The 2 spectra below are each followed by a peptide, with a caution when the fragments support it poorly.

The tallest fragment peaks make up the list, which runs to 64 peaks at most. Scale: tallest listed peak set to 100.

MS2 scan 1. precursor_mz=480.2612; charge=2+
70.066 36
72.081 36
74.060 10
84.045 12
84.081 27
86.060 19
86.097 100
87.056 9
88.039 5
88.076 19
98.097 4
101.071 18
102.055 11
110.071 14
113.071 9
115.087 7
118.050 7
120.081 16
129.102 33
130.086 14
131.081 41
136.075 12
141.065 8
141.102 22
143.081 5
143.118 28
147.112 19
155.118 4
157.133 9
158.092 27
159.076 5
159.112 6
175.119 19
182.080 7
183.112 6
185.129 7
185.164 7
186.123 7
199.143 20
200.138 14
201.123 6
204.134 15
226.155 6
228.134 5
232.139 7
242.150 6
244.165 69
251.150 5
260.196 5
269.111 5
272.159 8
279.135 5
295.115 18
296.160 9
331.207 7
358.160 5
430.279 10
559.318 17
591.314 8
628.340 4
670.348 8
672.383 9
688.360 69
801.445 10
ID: [+57.0215]-TIEEVVGR [0.80]
Peak annotations: 86.097 is L/I immonium, 244.165 is a2, 688.360 is y6, 131.081 is a1, 72.081 is V immonium, 158.092 is y1-17, 199.143 is int VV, 175.119 is y1, 559.318 is y5, 84.045 is E-18 immonium, 102.055 is E immonium, 74.060 is T immonium, 801.445 is y7, 430.279 is y4, 670.348 is y6-18, 272.159 is b2, 232.139 is y2, 331.207 is y3, 159.076 is b1, 358.160 is int EEV

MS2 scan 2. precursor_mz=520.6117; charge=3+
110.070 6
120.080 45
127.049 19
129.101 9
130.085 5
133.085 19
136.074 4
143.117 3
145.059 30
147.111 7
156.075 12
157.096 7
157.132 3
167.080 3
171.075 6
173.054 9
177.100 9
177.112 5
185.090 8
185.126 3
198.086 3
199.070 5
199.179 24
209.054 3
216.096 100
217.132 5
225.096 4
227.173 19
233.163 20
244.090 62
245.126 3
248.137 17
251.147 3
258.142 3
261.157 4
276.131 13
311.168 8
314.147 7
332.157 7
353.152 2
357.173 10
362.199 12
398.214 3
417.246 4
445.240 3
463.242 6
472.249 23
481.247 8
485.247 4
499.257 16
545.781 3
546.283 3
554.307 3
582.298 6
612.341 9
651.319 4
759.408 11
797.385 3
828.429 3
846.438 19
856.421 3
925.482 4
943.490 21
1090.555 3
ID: [+57.0215]-DAILFPSFIHSQK [0.45] or [+57.0215]-DALLFPSFIHSQK [0.45]
Leucine and isoleucine cannot be told apart here.
Peak annotations for the first candidate: 216.096 is a2, 244.090 is b2, 120.080 is F immonium, 145.059 is a1, 199.179 is int IL-28, 472.249 is y8^2+, 943.490 is y8, 233.163 is int LF-28, 227.173 is int IL, 846.438 is y7, 499.257 is y4, 362.199 is y3, 759.408 is y6, 357.173 is b3, 612.341 is y5, 129.101 is y1-18, 173.054 is b1, 481.247 is y4-18, 185.090 is int PS, 332.157 is int FPS, 314.147 is int FPS-18, 157.096 is int PS-28, 147.111 is y1, 463.242 is y8-18^2+, 582.298 is int PSFIH, 110.070 is H immonium, 130.085 is y1-17, 217.132 is int FP-28, 485.247 is int SFIH, 925.482 is y8-18, 225.096 is int HS, 261.157 is int LF, 828.429 is y7-18, 245.126 is int FP, 167.080 is int PS-18, 258.142 is y2-17, 546.283 is y9^2+ M+1, 1090.555 is y9, 157.132 is int AI-28, 398.214 is int FIH, 545.781 is y9^2+, 251.147 is int IH, 185.126 is int AI, 445.240 is int LFPS, 353.152 is int HSQ

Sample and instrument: Digestion was done with trypsin. Ion dissociation was performed by HCD.